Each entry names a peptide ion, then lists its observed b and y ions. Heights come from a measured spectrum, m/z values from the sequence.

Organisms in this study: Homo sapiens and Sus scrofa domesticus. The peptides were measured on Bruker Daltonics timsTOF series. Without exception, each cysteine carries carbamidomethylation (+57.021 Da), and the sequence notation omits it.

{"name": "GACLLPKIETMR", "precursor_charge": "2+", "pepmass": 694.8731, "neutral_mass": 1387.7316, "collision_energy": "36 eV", "mz_array": [289.096,402.181,407.207,515.265,612.317,649.334,777.429,853.496,874.482,987.566,1100.650], "intensity_array": [47,55,34,41,47,47,51,37,100,88,34], "label": ["b3","b4","y3","b5","b6","y5","y6","b8","y7","y8","y9"]}

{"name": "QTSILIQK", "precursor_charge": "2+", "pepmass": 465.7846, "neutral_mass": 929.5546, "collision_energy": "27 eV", "mz_array": [230.114,275.171,388.255,501.340,543.314,614.424,701.456,802.503], "intensity_array": [35,29,63,100,26,33,33,29], "label": ["b2","y2","y3","y4","b5","y5","y6","y7"]}

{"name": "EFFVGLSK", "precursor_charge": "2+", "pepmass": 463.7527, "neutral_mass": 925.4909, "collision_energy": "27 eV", "mz_array": [234.145,277.118,347.229,404.250,503.319,650.387,797.456], "intensity_array": [20,24,42,32,49,100,35], "label": ["y2","b2","y3","y4","y5","y6","y7"]}

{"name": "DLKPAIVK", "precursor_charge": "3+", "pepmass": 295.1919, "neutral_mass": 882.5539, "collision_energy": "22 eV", "mz_array": [246.181,357.213,359.265,454.266,525.303,527.355,638.387], "intensity_array": [76,76,72,100,58,70,87], "label": ["y2","b3","y3","b4","b5","y5","b6"]}

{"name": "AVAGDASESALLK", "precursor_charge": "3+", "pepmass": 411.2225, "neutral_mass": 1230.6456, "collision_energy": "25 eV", "mz_array": [260.197,373.281,414.198,444.318,485.235,531.350,660.393,747.425,788.342,818.462,933.489,990.510], "intensity_array": [80,100,66,52,50,83,65,59,25,49,48,38], "label": ["y2","y3","b5","y4","b6","y5","y6","y7","b9","y8","y9","y10"]}

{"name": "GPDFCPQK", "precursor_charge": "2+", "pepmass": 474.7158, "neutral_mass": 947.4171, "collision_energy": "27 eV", "mz_array": [270.108,372.224,417.177,532.255,577.208,679.323,794.350,802.319,891.403], "intensity_array": [78,100,42,78,46,50,48,84,47], "label": ["b3","y3","b4","y4","b5","y5","y6","b7","y7"]}